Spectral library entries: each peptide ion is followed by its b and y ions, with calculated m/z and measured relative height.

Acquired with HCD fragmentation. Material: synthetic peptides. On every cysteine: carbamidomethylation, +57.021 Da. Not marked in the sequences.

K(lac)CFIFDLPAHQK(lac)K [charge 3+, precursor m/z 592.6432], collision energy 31
(147.113 20) <y1>
(306.677 20) <y4^2+>
(342.195 4) <y5^2+>
(347.229 12) <y2>
(361.154 1) <b2>
(390.722 91) <y6^2+>
(447.264 33) <y7^2+>
(475.287 15) <y3>
(504.777 11) <y8^2+>
(508.222 1) <b3>
(547.273 6) <b8^2+>
(578.311 29) <y9^2+>
(612.346 25) <y4>
(634.854 9) <y10^2+>
(683.383 24) <y5>
(708.388 16) <y11^2+>
(780.436 100) <y6>
(893.520 12) <y7>
(1008.547 15) <y8>
(1093.539 3) <b8>
(1155.616 12) <y9>
(1268.700 5) <y10>

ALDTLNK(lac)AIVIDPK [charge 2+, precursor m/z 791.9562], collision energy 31
(147.113 26) <y1>
(185.128 5) <b2>
(244.166 30) <y2>
(300.155 3) <b3>
(401.203 3) <b4>
(472.277 100) <y4>
(535.316 3) <y9^2+>
(571.345 26) <y5>
(684.429 17) <y6>
(755.466 5) <y7>
(1069.625 14) <y9>
(1283.757 5) <y11>

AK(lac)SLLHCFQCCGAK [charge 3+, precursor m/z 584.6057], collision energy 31
(138.089 1) <y3^2+>
(147.113 5) <y1>
(180.100 1) <b3^2+>
(218.150 1) <y2>
(272.160 4) <b2>
(275.171 1) <y3>
(359.193 1) <b3>
(361.713 1) <b6^2+>
(362.149 1) <y6^2+>
(472.277 3) <b4>
(585.361 100) <b5>
(640.770 1) <y10^2+>
(659.308 1) <b10^2+>
(697.312 1) <y11^2+>
(722.420 1) <b6>
(740.828 1) <y12^2+>
(882.450 1) <b7>

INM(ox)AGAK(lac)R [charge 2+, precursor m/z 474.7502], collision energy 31
(175.119 25) <y1>
(228.134 46) <b2>
(252.150 5) <y4^2+>
(361.187 35) <y6^2+>
(375.170 18) <b3>
(375.235 5) <y2>
(418.208 22) <y7^2+>
(446.272 25) <y3>
(503.294 100) <y4>
(574.265 1) <b6>
(574.331 85) <y5>
(721.366 27) <y6>
(774.381 1) <b7>
(835.409 36) <y7>

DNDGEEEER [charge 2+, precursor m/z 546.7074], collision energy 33
(175.119 100) <y1>
(230.077 15) <b2>
(304.162 46) <y2>
(433.204 16) <y3>

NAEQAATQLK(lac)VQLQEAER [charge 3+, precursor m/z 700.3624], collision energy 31
(175.119 61) <y1>
(186.087 33) <b2>
(304.162 79) <y2>
(315.130 31) <b3>
(373.196 13) <y6^2+>
(375.199 15) <y3>
(437.225 5) <y7^2+>
(443.188 29) <b4>
(504.241 30) <y4>
(514.226 20) <b5>
(585.263 6) <b6>
(632.300 42) <y5>
(686.310 6) <b7>
(734.394 4) <b13^2+>
(745.384 35) <y6>
(798.423 1) <b14^2+>
(814.369 14) <b8>
(873.442 100) <y7>
(927.453 34) <b9>
(972.511 45) <y8>
(1172.627 22) <y9>
(1285.711 3) <y10>
(1413.770 6) <y11>

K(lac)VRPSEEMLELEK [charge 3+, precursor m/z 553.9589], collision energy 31
(147.113 19) <y1>
(228.650 3) <b3^2+>
(276.155 7) <y2>
(300.192 3) <b2>
(320.692 2) <b5^2+>
(381.707 1) <y6^2+>
(385.214 18) <b6^2+>
(389.239 8) <y3>
(446.228 1) <y7^2+>
(449.735 14) <b7^2+>
(456.293 9) <b3>
(510.750 1) <y8^2+>
(515.255 7) <b8^2+>
(518.282 14) <y4>
(553.346 100) <b4>
(571.797 1) <b9^2+>
(631.366 26) <y5>
(636.319 3) <b10^2+>
(640.378 5) <b5>
(680.842 14) <y11^2+>
(730.377 4) <y12^2+>
(762.407 17) <y6>
(769.420 12) <b6>
(891.449 7) <y7>
(898.463 25) <b7>
(1020.492 1) <y8>
(1029.503 6) <b8>
(1107.524 2) <y9>
(1142.587 1) <b9>
(1271.630 3) <b10>

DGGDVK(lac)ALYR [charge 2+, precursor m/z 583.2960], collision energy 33
(173.056 22) <b2>
(175.119 34) <y1>
(230.077 24) <b3>
(338.182 26) <y2>
(345.104 48) <b4>
(361.713 5) <y5^2+>
(411.248 3) <y6^2+>
(444.173 5) <b5>
(451.266 25) <y3>
(497.272 2) <y8^2+>
(522.303 80) <y4>
(644.289 2) <b6>
(722.420 100) <y5>
(821.488 36) <y6>
(936.515 19) <y7>
(993.536 24) <y8>

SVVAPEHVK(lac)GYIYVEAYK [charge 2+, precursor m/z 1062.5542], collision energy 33
(147.113 58) <y1>
(187.108 93) <b2>
(286.176 100) <b3>
(310.176 73) <y2>
(357.213 21) <b4>
(381.213 51) <y3>
(510.256 60) <y4>
(609.324 24) <y5>
(620.322 18) <b11^2+>
(676.864 8) <b12^2+>
(720.367 45) <b7>
(758.396 8) <b13^2+>
(771.404 41) <y12^2+>
(772.388 26) <y6>
(819.436 32) <b8>
(884.451 66) <y14^2+>
(885.472 13) <y7>
(919.970 39) <y15^2+>
(1019.552 35) <b9>
(1076.573 28) <b10>
(1105.556 41) <y9>
(1239.637 56) <b11>
(1305.672 56) <y10>
(1352.721 60) <b12>
(1404.741 23) <y11>
(1515.784 33) <b13>
(1541.800 16) <y12>
(1614.853 15) <b14>
(1670.842 9) <y13>
(1743.895 8) <b15>
(1767.895 32) <y14>

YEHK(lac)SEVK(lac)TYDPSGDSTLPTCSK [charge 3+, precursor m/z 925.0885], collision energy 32
(147.113 29) <y1>
(234.145 23) <y2>
(293.113 9) <b2>
(296.642 2) <y5^2+>
(423.685 8) <b6^2+>
(430.172 15) <b3>
(473.219 19) <b7^2+>
(495.223 7) <y4>
(573.277 18) <b8^2+>
(576.764 9) <y11^2+>
(623.801 63) <b9^2+>
(630.288 67) <b4>
(682.804 24) <y13^2+>
(705.333 8) <b10^2+>
(717.320 46) <b5>
(762.846 6) <b11^2+>
(806.408 23) <y7>
(846.363 74) <b6>
(893.440 9) <y8>
(945.431 100) <b7>
(1065.488 37) <y10>
(1145.547 83) <b8>
(1190.545 2) <b20^2+>
(1246.595 54) <b9>
(1249.573 11) <y12>
(1524.685 39) <b11>

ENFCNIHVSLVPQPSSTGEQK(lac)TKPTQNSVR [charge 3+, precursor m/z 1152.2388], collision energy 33
(175.119 19) <y1>
(391.161 9) <b3>
(475.262 10) <y4>
(507.727 21) <b8^2+>
(615.844 9) <y10^2+>
(772.905 11) <y13^2+>
(801.421 100) <y7>
(929.516 23) <y8>
(958.987 81) <y17^2+>
(1030.564 30) <y9>
(1071.543 59) <y19^2+>
(1121.077 14) <y20^2+>
(1221.135 18) <y22^2+>
(1230.680 17) <y10>
(1339.199 15) <y24^2+>
(1732.882 13) <y15>
(1916.967 22) <y17>